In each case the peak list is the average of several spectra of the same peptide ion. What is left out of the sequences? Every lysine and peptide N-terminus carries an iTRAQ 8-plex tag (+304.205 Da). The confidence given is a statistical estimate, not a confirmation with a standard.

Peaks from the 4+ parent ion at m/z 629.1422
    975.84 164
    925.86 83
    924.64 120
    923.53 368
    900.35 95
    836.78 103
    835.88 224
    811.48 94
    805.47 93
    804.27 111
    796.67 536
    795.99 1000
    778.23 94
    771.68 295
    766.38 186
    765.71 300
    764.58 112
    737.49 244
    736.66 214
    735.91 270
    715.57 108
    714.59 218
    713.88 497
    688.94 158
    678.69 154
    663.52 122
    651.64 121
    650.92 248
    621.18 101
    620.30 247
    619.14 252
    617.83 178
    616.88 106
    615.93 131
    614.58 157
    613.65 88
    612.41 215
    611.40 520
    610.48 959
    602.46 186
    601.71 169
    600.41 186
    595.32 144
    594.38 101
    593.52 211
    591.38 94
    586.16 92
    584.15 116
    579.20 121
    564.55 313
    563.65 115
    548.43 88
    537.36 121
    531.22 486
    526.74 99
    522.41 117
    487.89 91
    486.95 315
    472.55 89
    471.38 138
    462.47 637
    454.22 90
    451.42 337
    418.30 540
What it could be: {"LLALQEADKPYVIK": "99%"}
Mods: only the fixed ones
Chemical formula: C96[13C]21H197N26[15N]3O30
Matched intensity: 35%
Source protein: Carotenoid 9,10(9',10')-cleavage dioxygenase 1 (CCD1, O65572)
Residues: 183-196
Protein's organism: Arabidopsis thaliana
Order not shown by the fragments: Q5-E6, D8-K9, P10-Y11
Peaks accounted for: [(451.42, "y1+"), (564.55, "y2+"), (663.52, "y3+"), (923.53, "y5+"), (462.47, "y5++"), (735.91, "y7++"), (771.68, "y8++"), (900.35, "y10++"), (418.30, "b1+"), (531.22, "b2+"), (602.46, "b3+"), (522.41, "b7++"), (795.99, "b9++"), (975.84, "b12++"), (924.64, "y5+ 13C")]

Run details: Species: Arabidopsis thaliana. Peptide fragmentation: CID. Expect fragment mass errors of up to 0.5 m/z.